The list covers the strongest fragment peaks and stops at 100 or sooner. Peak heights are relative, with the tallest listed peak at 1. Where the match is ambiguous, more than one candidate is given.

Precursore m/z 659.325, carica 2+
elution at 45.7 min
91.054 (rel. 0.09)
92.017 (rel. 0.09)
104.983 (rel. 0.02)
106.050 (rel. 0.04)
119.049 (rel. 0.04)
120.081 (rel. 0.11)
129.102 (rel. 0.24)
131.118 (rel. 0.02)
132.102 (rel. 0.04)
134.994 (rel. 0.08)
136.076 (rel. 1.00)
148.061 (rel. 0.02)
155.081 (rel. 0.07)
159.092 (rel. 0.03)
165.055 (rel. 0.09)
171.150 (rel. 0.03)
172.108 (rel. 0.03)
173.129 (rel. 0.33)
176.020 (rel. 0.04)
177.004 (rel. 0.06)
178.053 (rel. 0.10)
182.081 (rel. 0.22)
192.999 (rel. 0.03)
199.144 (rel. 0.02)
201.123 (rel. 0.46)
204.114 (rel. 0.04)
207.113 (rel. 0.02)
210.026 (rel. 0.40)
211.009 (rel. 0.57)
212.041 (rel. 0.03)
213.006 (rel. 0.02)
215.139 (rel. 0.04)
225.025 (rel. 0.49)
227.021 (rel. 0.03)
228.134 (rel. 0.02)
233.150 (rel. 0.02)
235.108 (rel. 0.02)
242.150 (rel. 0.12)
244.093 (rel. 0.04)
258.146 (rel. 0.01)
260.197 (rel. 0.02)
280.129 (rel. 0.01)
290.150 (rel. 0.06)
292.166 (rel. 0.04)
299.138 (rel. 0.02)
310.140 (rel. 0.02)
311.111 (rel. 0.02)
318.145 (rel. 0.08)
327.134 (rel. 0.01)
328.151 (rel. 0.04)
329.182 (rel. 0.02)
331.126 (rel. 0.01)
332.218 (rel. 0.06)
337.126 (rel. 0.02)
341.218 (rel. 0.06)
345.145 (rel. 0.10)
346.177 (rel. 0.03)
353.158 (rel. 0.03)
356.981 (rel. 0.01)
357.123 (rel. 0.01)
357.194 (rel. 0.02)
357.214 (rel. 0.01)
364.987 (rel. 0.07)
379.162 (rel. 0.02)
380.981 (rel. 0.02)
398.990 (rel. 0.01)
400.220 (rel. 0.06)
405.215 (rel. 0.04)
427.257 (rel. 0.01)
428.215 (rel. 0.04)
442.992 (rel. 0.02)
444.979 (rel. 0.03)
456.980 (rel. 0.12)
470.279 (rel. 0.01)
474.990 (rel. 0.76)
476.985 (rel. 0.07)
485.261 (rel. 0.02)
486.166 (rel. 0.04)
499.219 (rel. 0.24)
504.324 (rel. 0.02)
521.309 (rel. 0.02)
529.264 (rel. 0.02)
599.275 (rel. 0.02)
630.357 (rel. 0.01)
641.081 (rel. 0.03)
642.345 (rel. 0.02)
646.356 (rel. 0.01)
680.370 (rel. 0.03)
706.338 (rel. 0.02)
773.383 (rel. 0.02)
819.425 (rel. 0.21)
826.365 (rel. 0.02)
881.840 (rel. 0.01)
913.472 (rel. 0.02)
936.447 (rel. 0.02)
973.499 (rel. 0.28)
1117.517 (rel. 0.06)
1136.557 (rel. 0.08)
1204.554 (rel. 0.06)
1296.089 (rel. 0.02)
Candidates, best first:
- ISYKPTEPGYY (prob. 99%)
Molecular formula: C63H88N12O19 | Theoretical neutral mass: 1316.6289 Da | Share of listed intensity explained: 38% | Cleavages seen: 6 of 10 | Measured neutral mass: 1316.635 Da
Assignments:
136.076: immonium Y
173.129: a2
182.081: y1
201.123: b2
310.140: int PTE-H2O
318.145: int PGY
327.134: y2-H2O
328.151: int PTE
345.145: y2
346.177: b3-H2O
499.219: y4
819.425: b7
826.365: y7
936.447: y8-H2O
973.499: b9
1117.517: y9
1136.557: b10
1204.554: y10

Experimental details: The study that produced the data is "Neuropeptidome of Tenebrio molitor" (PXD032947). Organism: Tenebrio molitor. Peptidomic survey of neuropeptides, neuropeptide-like peptides and protein hormones in the central nervous system of the mealworm beetle, combining transcriptome-based precursor prediction with mass spectrometry. This deposited run is a nanoLC-MS/MS analysis of a nervous tissue extract for peptide identification, without experimental groups. No protease step here; the peptides were measured undigested. Data were collected on Q Exactive.